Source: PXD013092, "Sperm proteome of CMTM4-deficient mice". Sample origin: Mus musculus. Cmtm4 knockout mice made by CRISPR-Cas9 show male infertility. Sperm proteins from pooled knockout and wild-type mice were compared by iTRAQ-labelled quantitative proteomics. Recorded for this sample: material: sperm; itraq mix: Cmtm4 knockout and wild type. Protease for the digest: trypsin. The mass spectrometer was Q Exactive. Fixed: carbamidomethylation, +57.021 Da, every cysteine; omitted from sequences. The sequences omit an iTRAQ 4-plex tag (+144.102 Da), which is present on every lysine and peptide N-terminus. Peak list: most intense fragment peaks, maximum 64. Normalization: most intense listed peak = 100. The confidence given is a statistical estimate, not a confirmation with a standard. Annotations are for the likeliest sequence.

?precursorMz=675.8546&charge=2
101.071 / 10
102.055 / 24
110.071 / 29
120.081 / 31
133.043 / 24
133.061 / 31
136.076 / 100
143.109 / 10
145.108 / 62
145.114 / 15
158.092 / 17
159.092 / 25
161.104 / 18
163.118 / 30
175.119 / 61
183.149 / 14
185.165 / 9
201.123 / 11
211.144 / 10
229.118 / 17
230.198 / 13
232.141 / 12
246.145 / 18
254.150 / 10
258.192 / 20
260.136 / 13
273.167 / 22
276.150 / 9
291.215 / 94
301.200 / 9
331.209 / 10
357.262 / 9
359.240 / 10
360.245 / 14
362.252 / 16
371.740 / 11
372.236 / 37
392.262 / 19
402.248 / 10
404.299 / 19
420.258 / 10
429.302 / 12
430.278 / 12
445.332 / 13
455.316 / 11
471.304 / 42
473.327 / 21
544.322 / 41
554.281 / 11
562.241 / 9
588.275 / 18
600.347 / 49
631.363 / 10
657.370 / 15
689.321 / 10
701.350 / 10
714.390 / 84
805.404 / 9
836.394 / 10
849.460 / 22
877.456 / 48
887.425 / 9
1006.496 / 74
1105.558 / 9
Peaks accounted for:
y1 +N	133.061
y2 +L	246.145
b1 +Q	273.167
b2 +V	372.236
b3 +V	471.304
b4 +E	600.347
b5 +G	657.370
b6 +G	714.390
b7 +Y	877.456
b8 +E	1006.496
b9 +V	1105.558
y2-NH3	229.118
a7	849.460
imm(Q)	101.071
imm(E)	102.055
imm(Y)	136.076
cleaved tag	145.108
Match: QVVEGGYEVLN (prob. 0.99)
Modified residues: only the fixed ones | Chemical formula: C57[13C]3H95N14[15N]O20 | Theoretical neutral mass: 1349.6949 Da | Precursor error: -0.2 ppm | Matched intensity: 45% | Cleavages seen: 10 of 10 | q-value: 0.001 | Source protein: L-lactate dehydrogenase C chain (Ldhc, P00342) | Species: Mus musculus | Precursor neutral mass: 1349.695 Da